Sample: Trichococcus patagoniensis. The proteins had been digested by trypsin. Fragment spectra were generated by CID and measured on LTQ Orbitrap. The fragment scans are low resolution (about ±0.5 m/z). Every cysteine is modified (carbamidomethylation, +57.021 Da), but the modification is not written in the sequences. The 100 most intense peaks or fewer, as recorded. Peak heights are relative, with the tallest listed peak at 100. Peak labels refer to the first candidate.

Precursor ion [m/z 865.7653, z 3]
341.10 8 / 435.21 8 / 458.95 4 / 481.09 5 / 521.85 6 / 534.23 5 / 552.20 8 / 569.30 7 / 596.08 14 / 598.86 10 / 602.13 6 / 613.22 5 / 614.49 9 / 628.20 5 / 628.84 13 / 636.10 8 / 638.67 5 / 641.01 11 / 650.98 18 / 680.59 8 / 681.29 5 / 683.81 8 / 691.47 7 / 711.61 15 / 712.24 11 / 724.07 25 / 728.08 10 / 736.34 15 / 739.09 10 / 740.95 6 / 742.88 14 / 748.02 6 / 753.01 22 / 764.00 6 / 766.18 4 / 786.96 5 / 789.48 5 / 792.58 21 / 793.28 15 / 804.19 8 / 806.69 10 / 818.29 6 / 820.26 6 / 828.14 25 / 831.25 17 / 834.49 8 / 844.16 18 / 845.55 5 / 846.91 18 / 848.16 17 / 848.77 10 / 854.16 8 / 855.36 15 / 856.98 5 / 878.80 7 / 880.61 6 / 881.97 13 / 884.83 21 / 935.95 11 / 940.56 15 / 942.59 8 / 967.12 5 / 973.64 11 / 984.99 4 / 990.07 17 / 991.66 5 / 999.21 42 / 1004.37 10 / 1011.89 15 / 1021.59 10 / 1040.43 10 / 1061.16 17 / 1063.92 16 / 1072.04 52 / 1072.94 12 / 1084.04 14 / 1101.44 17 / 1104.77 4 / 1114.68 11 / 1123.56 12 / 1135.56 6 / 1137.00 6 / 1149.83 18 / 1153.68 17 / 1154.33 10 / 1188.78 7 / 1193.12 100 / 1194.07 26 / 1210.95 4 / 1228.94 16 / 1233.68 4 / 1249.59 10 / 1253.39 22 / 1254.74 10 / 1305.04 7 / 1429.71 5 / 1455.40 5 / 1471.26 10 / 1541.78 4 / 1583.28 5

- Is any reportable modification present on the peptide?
  No modification to report.

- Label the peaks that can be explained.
  712.24 [y(5)] | 848.16 [y(14)++] | 1040.43 [y(18)++] | 736.34 [b(14)++] | 793.28 [b(15)++ +I] | 884.83 [b(17)++ +AL] | 942.59 [b(18)++ +D] | 999.21 [b(19)++ +I] | 1072.04 [b(20)++ +F] | 1154.33 [b(21)++ +Y] | 435.21 [y(3)-NH3] | 569.30 [b(6)-H2O] | 990.07 [b(19)-H2O++] | 940.56 [y(7) or y(16)++]

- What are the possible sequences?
  DVETAAEKGNEQAQIALDIFYNR
Chance of being right: 99%

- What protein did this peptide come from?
  Acetate kinase (ackA, A0A2T5IR71), residues 286 to 308.